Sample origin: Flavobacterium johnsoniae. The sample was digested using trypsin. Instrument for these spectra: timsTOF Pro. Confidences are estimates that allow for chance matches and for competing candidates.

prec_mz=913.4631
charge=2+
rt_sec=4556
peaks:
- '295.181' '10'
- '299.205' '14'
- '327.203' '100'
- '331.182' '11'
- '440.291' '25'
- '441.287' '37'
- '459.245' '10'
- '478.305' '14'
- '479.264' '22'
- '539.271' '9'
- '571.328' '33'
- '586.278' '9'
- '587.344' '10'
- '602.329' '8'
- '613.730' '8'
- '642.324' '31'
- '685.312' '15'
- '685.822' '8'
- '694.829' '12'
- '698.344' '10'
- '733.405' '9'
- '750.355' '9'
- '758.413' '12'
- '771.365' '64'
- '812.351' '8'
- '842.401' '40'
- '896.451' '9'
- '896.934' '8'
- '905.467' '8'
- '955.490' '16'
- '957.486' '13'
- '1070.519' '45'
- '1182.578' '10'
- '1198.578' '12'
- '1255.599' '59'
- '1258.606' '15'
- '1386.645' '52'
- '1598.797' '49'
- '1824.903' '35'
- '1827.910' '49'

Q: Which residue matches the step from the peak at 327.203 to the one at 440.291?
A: Between the peaks lies a gap of 113.088, matching leucine or isoleucine (L/I), for which the residue mass is 113.084.

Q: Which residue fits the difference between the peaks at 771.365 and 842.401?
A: gap=71.036; residue=alanine (A); residue mass=71.037

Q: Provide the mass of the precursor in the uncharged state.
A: 1824.912 Da, i.e. (m/z − 1.00728) × 2.

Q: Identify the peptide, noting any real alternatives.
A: NLVIMGQDIAEYGGAFK
P(correct): 0.99

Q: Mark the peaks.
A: 479.264 (y5) | 642.324 (y6) | 771.365 (y7) | 842.401 (y8) | 955.490 (y9) | 1070.519 (y10) | 1198.578 (y11) | 1255.599 (y12) | 1386.645 (y13) | 750.355 (y14++) | 1598.797 (y15) | 327.203 (b3) | 440.291 (b4) | 571.328 (b5) | 685.312 (y13-NH3++) | 299.205 (a3)

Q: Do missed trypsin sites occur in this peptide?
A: Zero missed sites.

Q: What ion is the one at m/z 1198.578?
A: At m/z 1198.578: y11, corresponding to the last 11 residues (QDIAEYGGAFK), charge 1+.

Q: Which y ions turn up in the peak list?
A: y5, y6, y7, y8, y9, y10, y11, y12, y13, y14 and y15.